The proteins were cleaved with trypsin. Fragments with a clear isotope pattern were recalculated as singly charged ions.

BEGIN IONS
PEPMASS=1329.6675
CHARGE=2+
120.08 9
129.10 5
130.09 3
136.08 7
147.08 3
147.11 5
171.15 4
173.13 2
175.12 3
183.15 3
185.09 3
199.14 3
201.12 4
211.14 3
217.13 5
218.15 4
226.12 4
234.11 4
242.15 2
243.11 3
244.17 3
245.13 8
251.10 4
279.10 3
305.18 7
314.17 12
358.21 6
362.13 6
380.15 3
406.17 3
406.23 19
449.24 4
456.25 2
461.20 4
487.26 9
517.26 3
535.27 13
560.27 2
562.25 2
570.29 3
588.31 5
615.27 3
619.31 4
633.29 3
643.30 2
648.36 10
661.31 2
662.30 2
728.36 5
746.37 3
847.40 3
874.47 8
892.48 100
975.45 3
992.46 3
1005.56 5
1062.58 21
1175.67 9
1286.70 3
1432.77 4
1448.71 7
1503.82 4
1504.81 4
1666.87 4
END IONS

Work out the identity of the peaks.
{"y1 +K": 147.11, "y2 +A": 218.15, "y3 +S": 305.18, "y4 +T": 406.23, "y5 +E": 535.27, "y6 +L": 648.36, "y8 +PF": 892.48, "y9 +I": 1005.56, "y10 +G": 1062.58, "y11 +L": 1175.67, "y13 +EQ": 1432.77, "y15 +YA": 1666.87, "b2 +VV": 199.14, "b3 +D": 314.17, "b9": 992.46, "y1-H2O": 129.10, "y1-NH3": 130.09, "y2-NH3": 201.12, "y5-H2O": 517.26, "y8-H2O": 874.47, "y12-NH3": 1286.70, "b5-H2O": 560.27, "b6-H2O": 661.31, "b9-NH3": 975.45, "a2": 171.15, "internal IP-CO": 183.15, "internal IP": 211.14, "internal PF-CO": 217.13, "internal QL": 242.15, "internal NQ": 243.11, "internal PF": 245.13, "internal DY-CO": 251.10, "internal DY": 279.10, "internal IPF": 358.21, "internal DYT-H2O": 362.13, "internal DYT": 380.15, "internal NQY": 406.17, "internal PFLE": 487.26, "imm. F": 120.08, "imm. Y": 136.08}

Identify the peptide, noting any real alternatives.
{"VVDYTTANQYAEQLGIPFLETSAK": "very high, 99%"}

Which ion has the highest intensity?
Peak m/z 892.48 -> y8: the last 8 residues (PFLETSAK), charge 1+.

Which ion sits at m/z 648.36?
The ion y6 accounts for m/z 648.36: the last 6 residues (LETSAK), charge 1+.

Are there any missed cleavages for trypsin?
Zero.